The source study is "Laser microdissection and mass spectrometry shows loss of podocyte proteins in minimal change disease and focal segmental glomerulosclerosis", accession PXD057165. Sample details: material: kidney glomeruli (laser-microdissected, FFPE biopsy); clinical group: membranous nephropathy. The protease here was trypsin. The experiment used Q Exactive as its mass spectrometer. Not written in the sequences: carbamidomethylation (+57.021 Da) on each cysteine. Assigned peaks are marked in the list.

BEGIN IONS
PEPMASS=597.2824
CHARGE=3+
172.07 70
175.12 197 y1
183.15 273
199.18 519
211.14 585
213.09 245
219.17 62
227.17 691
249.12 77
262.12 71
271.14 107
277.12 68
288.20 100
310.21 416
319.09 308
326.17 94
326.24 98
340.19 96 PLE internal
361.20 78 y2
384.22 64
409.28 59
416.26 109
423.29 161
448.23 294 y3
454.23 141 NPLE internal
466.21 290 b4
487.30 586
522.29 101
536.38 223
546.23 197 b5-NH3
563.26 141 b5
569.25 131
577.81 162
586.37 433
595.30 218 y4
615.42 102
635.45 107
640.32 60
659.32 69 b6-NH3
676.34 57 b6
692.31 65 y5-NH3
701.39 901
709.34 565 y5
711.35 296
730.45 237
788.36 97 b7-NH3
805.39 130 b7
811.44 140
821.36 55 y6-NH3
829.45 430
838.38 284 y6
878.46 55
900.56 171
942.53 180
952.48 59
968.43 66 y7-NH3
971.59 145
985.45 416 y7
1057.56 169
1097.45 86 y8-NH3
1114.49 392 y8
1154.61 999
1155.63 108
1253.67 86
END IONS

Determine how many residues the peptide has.
Its length is 14 residues.

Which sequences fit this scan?
FGFNPLEFENFSWR 99%

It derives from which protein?
Laminin subunit alpha-5 (LAMA5, O15230), residues 891 to 904.

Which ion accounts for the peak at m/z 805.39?
m/z 805.39 = b7; the first 7 residues (FGFNPLE), charge 1+.

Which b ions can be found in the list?
b4, b5, b6 and b7.